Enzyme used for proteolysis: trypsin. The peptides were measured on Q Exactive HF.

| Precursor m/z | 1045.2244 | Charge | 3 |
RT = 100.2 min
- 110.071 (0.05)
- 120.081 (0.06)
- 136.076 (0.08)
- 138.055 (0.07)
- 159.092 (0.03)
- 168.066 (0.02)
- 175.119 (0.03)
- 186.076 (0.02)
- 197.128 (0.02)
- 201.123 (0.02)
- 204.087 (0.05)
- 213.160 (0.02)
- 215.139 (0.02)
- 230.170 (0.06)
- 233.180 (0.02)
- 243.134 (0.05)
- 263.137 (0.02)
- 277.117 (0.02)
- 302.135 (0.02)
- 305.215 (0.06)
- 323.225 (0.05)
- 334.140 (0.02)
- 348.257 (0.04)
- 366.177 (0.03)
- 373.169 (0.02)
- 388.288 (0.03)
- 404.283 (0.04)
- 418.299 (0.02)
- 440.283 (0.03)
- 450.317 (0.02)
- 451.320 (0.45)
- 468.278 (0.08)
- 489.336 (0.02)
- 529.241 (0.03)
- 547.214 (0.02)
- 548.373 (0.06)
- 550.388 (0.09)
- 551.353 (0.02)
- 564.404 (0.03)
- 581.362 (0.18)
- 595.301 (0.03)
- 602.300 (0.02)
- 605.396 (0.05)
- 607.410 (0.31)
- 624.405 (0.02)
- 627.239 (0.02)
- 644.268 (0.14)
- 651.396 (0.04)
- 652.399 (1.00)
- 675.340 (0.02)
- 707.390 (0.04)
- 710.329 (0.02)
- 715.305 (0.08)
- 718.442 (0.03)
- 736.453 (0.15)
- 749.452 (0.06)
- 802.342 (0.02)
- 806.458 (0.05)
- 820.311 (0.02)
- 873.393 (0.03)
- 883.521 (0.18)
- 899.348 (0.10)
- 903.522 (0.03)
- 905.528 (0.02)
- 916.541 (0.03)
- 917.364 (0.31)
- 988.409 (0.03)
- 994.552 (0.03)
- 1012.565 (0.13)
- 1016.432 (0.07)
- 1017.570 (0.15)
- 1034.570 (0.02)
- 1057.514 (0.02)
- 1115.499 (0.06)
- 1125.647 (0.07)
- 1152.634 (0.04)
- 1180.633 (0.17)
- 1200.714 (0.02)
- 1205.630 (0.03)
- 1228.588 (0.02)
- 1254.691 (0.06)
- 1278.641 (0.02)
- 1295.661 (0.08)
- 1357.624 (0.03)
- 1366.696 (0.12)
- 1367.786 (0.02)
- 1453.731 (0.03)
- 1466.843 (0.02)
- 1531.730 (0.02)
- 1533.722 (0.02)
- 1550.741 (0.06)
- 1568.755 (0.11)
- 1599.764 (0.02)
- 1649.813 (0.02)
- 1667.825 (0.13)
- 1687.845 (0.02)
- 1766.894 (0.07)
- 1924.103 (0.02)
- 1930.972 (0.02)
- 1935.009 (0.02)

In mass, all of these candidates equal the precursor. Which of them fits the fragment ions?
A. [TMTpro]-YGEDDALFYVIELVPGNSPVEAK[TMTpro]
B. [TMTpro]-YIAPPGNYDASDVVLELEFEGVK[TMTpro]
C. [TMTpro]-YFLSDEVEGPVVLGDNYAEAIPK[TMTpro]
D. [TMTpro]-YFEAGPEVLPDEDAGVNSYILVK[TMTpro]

Answer: B
Matching b and y ions: 4 for A, 23 for B, 3 for C and 4 for D.

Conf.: high
Annotated peaks: Imm-F = 120.081 | Imm-Y = 136.076 | int. VL = 213.160 | int. LE-CO = 215.139 | int. LE = 243.134 | int. EF = 277.117 | int. SDV = 302.135 | whole tag = 305.215 | int. FEG = 334.140 | int. PPGN = 366.177 | int. ASDV = 373.169 | a1 = 440.283 | y1 = 451.320 | b1 = 468.278 | int. PPGNY = 529.241 | int. PGNYD = 547.214 | y2 = 550.388 | b2 = 581.362 | y3 = 607.410 | a3 = 624.405 | int. PPGNYD = 644.268 | b3 = 652.399 | y4-H2O = 718.442 | y4 = 736.453 | b4 = 749.452 | y5 = 883.521 | b6 = 903.522 | y6-H2O = 994.552 | y6 = 1012.565 | b7 = 1017.570 | y7 = 1125.647 | a8 = 1152.634 | b8 = 1180.633 | y8 = 1254.691 | b9-NH3 = 1278.641 | b9 = 1295.661 | b10 = 1366.696 | y9 = 1367.786 | b11 = 1453.731 | y10 = 1466.843 | b12-H2O = 1550.741 | b12 = 1568.755 | b13-H2O = 1649.813 | b13 = 1667.825 | b14 = 1766.894